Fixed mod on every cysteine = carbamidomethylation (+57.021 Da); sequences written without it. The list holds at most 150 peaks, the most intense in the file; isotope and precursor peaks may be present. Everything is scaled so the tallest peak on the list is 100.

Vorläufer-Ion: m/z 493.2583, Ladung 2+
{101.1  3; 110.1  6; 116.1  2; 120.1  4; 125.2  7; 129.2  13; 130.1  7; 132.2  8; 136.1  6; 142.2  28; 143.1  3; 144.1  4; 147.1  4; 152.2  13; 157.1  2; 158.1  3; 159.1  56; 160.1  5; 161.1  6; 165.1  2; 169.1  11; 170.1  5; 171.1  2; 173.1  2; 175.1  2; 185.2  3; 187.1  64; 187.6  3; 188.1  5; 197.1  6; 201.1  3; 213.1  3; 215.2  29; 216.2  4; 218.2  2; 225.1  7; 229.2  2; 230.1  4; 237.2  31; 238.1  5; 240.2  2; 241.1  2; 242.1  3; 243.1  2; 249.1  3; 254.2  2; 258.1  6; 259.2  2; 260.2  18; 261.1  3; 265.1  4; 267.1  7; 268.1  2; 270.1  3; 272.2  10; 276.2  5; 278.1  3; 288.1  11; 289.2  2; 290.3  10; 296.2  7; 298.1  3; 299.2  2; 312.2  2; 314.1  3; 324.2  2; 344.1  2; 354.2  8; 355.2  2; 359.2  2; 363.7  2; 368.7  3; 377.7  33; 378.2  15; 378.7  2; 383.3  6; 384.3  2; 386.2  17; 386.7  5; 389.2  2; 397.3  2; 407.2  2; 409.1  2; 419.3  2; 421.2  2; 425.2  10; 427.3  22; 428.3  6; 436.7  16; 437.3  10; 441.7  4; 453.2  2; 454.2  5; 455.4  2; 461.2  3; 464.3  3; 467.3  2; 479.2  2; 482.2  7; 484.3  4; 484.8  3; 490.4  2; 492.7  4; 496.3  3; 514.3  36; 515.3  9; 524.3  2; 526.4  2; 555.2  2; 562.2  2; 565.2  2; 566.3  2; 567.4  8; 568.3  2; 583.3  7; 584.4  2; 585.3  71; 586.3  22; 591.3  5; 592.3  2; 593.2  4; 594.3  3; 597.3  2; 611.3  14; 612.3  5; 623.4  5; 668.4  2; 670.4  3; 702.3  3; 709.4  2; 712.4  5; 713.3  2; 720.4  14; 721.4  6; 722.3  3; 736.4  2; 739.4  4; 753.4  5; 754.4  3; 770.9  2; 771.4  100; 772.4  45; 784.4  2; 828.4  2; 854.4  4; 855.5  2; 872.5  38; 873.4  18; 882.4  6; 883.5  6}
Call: LTWASHE(+14.02)K
ID confidence: 0.90
Precursor error: -0.8 ppm
Intensity explained: 52%
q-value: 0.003
Organism: Homo sapiens
Neutral mass: 984.502 Da
Order taken from the database: none
Ions assigned:
imm H: 110.1
y(1)-H2O: 129.2
y(1): 147.1
imm W: 159.1
a(2): 187.1
b(2)-H2O: 197.1
b(2): 215.2
y(2)-H2O: 272.2
y(2): 290.3
b(3)-H2O: 383.3
b(3)-H2O M+1: 384.3
y(6)²⁺: 386.2
y(3): 427.3
y(3) M+1: 428.3
y(7)²⁺: 436.7
b(4)-H2O: 454.2
b(4)-H2O M+1: 455.4
y(4)-H2O: 496.3
y(4): 514.3
y(4) M+1: 515.3
y(5): 585.3
y(5) M+1: 586.3
y(6)-H2O: 753.4
y(6): 771.4
y(6) M+1: 772.4
y(7): 872.5
y(7) M+1: 873.4

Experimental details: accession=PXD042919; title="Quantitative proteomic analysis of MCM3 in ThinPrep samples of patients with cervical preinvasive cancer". The sample was sourced from Homo sapiens. Pilot clinical proteomics study testing whether proteins measured in residual ThinPrep cervical cytology samples (notably MCM3 and EVPL) can discriminate women with no lesion (NILM), ASC-US and low-grade lesion or worse (≥LSIL). These runs are the label-free DDA shotgun analyses of individual patient ThinPrep samples, measured in monthly batches on two Orbitrap instruments; targeted PRM was used for quantification. Enzyme: trypsin. Expect fragment mass errors of up to 0.5 m/z.